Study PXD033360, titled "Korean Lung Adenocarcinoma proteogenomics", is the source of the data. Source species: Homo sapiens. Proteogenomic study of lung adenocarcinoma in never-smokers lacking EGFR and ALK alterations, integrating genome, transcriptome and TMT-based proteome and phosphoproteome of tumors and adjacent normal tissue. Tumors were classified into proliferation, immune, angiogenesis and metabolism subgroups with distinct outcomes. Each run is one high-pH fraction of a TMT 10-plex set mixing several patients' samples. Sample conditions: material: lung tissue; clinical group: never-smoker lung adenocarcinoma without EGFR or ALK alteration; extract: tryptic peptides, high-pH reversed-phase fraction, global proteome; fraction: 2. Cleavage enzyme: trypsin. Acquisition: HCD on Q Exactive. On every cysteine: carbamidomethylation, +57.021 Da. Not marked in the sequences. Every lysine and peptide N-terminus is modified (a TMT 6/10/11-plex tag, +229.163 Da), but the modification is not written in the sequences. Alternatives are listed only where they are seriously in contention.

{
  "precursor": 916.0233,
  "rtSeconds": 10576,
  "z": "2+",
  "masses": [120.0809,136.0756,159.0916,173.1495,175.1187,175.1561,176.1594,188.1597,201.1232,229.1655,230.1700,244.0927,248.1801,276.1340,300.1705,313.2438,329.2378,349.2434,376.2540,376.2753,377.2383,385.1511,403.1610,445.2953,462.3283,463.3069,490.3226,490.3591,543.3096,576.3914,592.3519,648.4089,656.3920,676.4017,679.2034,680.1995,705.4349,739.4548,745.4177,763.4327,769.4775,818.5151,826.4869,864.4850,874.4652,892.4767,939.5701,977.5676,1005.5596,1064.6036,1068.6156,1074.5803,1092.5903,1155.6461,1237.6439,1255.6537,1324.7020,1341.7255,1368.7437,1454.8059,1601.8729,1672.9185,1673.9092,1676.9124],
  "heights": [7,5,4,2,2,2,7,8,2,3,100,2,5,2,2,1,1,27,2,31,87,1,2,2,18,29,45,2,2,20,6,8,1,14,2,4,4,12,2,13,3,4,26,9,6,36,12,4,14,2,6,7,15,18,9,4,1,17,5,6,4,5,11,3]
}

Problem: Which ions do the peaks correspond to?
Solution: y1 +K (376.2753); y2 +S (463.3069); y3 +L (576.3914); y4 +Y (739.4548); y5 +S (826.4869); y6 +I (939.5701); y7 +E (1068.6156); y8 +S (1155.6461); y9 +W (1341.7255); y10 +I (1454.8059); b1 +F (377.2383); b2 +I (490.3226); b3 +W (676.4017); b4 +S (763.4327); b5 +E (892.4767); b6 +I (1005.5596); b7 +S (1092.5903); b8 +Y (1255.6537); b9 +L (1368.7437); y2-H2O (445.2953); y9-NH3 (1324.7020); b4-H2O (745.4177); b5-H2O (874.4652); b7-H2O (1074.5803); b8-H2O (1237.6439); a1 (349.2434); a2 (462.3283); a3 (648.4089); a5 (864.4850); a6 (977.5676); a7 (1064.6036); IS internal (201.1232); IW internal (300.1705); WSE-H2O internal (385.1511); WSE internal (403.1610); Imm-F (120.0809); Imm-Y (136.0756); Imm-W (159.0916); tag ion (230.1700)

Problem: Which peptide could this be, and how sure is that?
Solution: {"FIWSEISYLSK": "99%"}